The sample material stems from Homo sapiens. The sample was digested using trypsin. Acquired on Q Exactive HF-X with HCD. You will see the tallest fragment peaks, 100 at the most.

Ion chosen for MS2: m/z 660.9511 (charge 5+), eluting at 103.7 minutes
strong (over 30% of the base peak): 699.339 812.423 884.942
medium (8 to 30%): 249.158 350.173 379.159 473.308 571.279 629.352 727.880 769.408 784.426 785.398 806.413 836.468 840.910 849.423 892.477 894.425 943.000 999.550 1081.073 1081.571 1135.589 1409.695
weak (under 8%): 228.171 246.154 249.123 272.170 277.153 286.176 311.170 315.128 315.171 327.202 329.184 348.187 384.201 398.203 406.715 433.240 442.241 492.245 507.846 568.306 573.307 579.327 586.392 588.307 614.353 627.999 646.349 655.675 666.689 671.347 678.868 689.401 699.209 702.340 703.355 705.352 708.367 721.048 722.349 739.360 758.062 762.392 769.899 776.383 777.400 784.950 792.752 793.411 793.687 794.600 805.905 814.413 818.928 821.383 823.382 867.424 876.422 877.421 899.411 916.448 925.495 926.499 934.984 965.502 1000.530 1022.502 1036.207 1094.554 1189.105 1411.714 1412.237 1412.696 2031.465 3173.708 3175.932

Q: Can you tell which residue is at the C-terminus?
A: Lysine, written K.

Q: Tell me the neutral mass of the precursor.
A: Subtract 1.00728 from the m/z and multiply the result by 5: 3299.719 Da.

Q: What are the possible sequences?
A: GRDLEQILSQYITFVKPAFEEFCLPTKK
Estimated confidence: 99%

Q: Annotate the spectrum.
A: [(311.170, "LSQ-H2O internal"), (327.202, "PTK internal"), (329.184, "LSQ internal"), (350.173, "b(6)(2+)"), (379.159, "SQY internal"), (398.203, "b(7)-NH3(2+)"), (406.715, "b(7)(2+)"), (442.241, "b(4)"), (473.308, "y(4)"), (492.245, "LSQY internal"), (571.279, "b(5)"), (586.392, "y(5)"), (666.689, "y(17)(3+)"), (671.347, "a(6)"), (689.401, "y(6)"), (699.339, "b(6)"), (705.352, "y(12)(2+)"), (721.048, "y(18)(3+)"), (769.408, "y(13)(2+)"), (784.426, "a(7)"), (792.752, "y(20)(3+)"), (812.423, "b(7)"), (818.928, "y(14)(2+)"), (836.468, "y(7)"), (892.477, "y(15)(2+)"), (925.495, "b(8)"), (926.499, "b(8) isotope"), (943.000, "y(16)(2+)"), (965.502, "y(8)"), (999.550, "y(17)(2+)"), (1081.073, "y(18)(2+)"), (1081.571, "y(18)(2+) isotope"), (1094.554, "y(9)"), (1409.695, "y(12)")]
Likely interfering peptide: TIAQDYGVLKADEGISFR/3 at m/z 661.68, with b(3) 286.176, y(5) 579.327, y(6) 708.367, y(8) 894.425